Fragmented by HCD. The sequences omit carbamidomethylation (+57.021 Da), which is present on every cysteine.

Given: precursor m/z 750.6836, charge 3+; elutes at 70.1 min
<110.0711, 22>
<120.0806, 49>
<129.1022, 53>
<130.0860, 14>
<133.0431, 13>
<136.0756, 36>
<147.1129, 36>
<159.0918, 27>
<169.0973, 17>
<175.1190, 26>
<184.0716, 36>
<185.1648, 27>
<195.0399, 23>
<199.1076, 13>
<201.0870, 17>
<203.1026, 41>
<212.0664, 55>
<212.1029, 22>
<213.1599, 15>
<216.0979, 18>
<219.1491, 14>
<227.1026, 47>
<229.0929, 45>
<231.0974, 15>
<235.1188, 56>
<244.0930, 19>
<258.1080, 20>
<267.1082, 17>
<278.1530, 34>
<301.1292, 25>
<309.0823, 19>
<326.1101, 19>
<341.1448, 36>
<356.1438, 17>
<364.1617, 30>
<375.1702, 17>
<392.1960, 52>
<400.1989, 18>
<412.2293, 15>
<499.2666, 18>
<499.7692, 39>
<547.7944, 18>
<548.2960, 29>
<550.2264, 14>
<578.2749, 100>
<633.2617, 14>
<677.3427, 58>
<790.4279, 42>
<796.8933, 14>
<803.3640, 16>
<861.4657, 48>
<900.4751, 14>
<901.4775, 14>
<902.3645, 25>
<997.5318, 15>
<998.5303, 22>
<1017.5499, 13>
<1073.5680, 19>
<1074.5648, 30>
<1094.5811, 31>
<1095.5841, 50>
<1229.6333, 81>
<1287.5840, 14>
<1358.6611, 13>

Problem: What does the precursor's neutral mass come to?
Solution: 2249.029 Da, i.e. (m/z − 1.00728) × 3.

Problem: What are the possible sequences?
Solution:
#1 NNNEDAPHEPDGVALVWNMK - 99%

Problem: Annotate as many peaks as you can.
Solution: [(578.2749, "y4+"), (1229.6333, "y11+"), (677.3427, "y5+"), (212.0664, "b2-NH3+"), (129.1022, "y1-H2O+"), (392.1960, "y3+"), (861.4657, "y7+"), (229.0929, "b2+"), (790.4279, "y6+"), (147.1129, "y1+"), (278.1530, "y2+"), (364.1617, "int(PHE)"), (159.0918, "Imm-W"), (110.0711, "Imm-H"), (326.1101, "b3-NH3+"), (400.1989, "int(VWN)"), (375.1702, "y3-NH3+"), (796.8933, "y14++"), (130.0860, "y1-NH3+"), (633.2617, "int(PHEPDG)"), (1017.5499, "y9+")]

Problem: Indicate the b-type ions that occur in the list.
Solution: b2.

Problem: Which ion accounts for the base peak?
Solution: The m/z 578.2749 peak is y4+, meaning the last 4 residues (WNMK), charge 1+.

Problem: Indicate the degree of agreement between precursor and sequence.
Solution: Compared with the calculated m/z (750.6797), the error amounts to +5.3 ppm.